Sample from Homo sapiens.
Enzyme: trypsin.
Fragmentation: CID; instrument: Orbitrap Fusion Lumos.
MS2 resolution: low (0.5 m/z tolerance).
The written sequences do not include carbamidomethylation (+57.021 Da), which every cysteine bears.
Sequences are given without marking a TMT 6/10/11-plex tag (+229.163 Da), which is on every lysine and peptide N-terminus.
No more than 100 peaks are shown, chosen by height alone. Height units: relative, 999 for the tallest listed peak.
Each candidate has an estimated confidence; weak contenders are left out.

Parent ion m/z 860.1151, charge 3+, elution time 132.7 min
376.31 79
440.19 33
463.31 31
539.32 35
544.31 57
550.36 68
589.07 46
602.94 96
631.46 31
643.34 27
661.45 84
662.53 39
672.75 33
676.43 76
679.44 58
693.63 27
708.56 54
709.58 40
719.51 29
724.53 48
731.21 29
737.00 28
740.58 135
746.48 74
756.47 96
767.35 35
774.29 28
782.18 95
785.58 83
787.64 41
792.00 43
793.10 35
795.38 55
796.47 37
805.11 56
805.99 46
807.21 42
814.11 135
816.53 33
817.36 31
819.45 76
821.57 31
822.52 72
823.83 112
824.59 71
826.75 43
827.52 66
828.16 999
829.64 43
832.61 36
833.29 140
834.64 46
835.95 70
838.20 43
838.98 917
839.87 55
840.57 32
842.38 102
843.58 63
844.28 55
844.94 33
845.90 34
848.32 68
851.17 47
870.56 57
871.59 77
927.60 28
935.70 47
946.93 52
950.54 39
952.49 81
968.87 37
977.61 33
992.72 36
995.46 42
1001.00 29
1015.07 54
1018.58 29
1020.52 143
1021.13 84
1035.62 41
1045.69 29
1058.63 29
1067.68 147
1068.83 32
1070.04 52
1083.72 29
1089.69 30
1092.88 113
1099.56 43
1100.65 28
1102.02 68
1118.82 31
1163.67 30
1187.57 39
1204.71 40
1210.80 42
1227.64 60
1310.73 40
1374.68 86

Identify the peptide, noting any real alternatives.
1) MQTAPLPVHFQM[Oxidation]LCESSK, 99%

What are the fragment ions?
  1067.68 b8+
  814.11 b12++
  740.58 b11++
  602.94 b9++
  756.47 y10++
  1374.68 y9+
  661.45 b4+
  952.49 y6+
  376.31 y1+
  871.59 b6+
  676.43 b10++
  1102.02 b17++
  550.36 y3+
  1227.64 y8+
  679.44 y4+
  1015.07 b15++
  1099.56 y7+
  1204.71 b9+
  662.53 b4+ iso1
  1068.83 b8+ iso1
  463.31 y2+
  1100.65 y7+ iso1
  643.34 b4-H2O+

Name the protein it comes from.
Rho GTPase-activating protein 45 (ARHGAP45, Q92619), residues 515 to 532.

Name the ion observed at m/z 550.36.
Identity of m/z 550.36: y3+ - the last 3 residues (SSK), charge 1+.

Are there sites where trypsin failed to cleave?
The peptide contains none.